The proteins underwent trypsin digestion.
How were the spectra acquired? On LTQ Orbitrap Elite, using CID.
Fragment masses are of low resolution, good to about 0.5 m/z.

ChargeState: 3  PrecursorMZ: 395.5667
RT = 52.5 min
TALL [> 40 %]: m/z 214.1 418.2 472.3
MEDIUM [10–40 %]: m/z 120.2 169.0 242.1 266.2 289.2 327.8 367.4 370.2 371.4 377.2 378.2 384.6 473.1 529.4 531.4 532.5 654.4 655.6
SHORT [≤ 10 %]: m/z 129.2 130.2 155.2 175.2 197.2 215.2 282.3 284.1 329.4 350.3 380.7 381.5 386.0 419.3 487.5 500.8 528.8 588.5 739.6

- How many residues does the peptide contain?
  It has 9 residues.

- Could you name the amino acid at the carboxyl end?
  R, arginine.

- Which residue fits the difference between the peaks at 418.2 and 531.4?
  The spacing comes out at 113.2. That corresponds to leucine or isoleucine (L/I), residue mass 113.1.

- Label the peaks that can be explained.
  175.2 y1 | 418.2 y3 | 531.4 y4 | 266.2 y4^2 | 472.3 y7^2 | 528.8 y8^2 | 129.2 b1 | 242.1 b2 | 370.2 b3 | 654.4 b5 | 327.8 b5^2 | 384.6 b6^2 | 214.1 a2 | 419.3 y3 iso1 | 532.5 y4 iso1

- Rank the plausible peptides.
    [+57.0215]-ALQRQLKDR - fairly high, 90%

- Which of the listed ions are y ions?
  y1, y3, y4, y7 and y8.

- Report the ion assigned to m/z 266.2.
  Peak at m/z 266.2, assigned y4^2: the last 4 residues (LKDR), charge 2+.

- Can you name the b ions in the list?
  b1, b2, b3, b5 and b6.

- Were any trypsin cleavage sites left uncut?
  Missed sites: 2, after R4 and K7.